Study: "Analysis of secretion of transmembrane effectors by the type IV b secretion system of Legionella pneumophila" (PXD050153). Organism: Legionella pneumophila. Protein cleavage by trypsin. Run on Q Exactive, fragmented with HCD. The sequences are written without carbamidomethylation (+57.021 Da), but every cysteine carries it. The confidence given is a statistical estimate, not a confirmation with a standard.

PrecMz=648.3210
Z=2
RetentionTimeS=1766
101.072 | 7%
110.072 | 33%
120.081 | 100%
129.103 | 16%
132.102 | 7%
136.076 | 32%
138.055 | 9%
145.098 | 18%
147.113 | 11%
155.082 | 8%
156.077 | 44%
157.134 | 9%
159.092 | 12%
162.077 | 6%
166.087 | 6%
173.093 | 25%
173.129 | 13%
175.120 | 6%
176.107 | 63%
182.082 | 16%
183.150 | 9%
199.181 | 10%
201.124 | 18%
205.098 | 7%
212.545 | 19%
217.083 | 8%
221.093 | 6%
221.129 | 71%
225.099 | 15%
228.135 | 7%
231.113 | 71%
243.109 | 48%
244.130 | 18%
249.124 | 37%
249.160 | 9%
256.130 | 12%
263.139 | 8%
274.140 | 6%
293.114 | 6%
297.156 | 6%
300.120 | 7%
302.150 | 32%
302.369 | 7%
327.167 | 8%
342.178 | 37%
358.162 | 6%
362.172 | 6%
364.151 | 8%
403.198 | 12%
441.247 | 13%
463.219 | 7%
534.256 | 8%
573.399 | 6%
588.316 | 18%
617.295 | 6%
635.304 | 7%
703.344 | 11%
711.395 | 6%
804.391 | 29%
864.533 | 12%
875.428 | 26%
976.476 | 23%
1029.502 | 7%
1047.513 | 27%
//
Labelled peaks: 156.077 (y1 +H), 243.109 (y2 +S), 342.178 (y3 +V), 441.247 (y4 +V), 588.316 (y5 +F), 703.344 (y6 +D), 804.391 (y7 +T), 875.428 (y8 +A), 976.476 (y9 +T), 1047.513 (y10 +A), 249.124 (b2 +FT), 225.099 (y2-H2O), 1029.502 (y10-H2O), 231.113 (b2-H2O), 302.150 (b3-H2O), 403.198 (b4-H2O), 221.129 (a2), 145.098 (int(TA-CO)), 155.082 (int(TA-H2O)), 173.093 (int(TA)), 217.083 (int(TD)), 244.130 (int(ATA)), 256.130 (int(TAT-H2O)), 274.140 (int(TAT)), 362.172 (int(DFV)), 364.151 (int(TDF)), 463.219 (int(TDFV)), 110.072 (imm(H)), 120.081 (imm(F))
Candidates, best first:
  FTATATDFVVSH (0.99)
Molecular formula: C59H86N14O19
Precursor mass error: +6.2 ppm
Residues whose order the peaks leave open: F1-T2